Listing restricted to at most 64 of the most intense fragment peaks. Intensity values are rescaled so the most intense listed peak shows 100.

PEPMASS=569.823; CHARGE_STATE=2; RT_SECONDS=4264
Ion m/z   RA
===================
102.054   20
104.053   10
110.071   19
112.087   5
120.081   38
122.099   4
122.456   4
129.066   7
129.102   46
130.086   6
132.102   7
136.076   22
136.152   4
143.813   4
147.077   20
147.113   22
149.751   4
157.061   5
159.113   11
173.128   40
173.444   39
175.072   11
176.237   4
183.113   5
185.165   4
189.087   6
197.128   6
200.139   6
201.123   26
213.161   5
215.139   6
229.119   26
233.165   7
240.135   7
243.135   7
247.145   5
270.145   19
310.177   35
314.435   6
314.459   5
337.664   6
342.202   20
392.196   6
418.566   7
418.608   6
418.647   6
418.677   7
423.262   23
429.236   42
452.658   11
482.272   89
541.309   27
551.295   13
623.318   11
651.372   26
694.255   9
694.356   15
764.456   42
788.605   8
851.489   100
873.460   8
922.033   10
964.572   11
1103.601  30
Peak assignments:
- 147.11: y1
- 310.18: y2
- 423.26: y3
- 651.37: y5
- 764.46: y6
- 851.49: y7
- 964.57: y8
- 175.07: b2
- 129.10: y1-H2O
- 130.09: y1-NH3
- 157.06: b2-H2O
- 270.15: b3-H2O
- 147.08: a2
- 342.20: int. LVE
- 429.24: int. SLVE
- 102.05: Imm-E
- 136.08: Imm-Y
Putative peptide: SSLSLVEIYK [0.99]
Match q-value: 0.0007; Protein: Transformation/transcription domain-associated protein (TRRAP, Q9Y4A5); Protein positions: 3589-3598; Measured neutral mass: 1137.631 Da; Order not shown by the fragments: V6-E7

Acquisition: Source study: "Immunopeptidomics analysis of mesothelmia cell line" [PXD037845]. The sample was obtained from Homo sapiens. Measurement was carried out with no protease digestion. MS used: Orbitrap Fusion.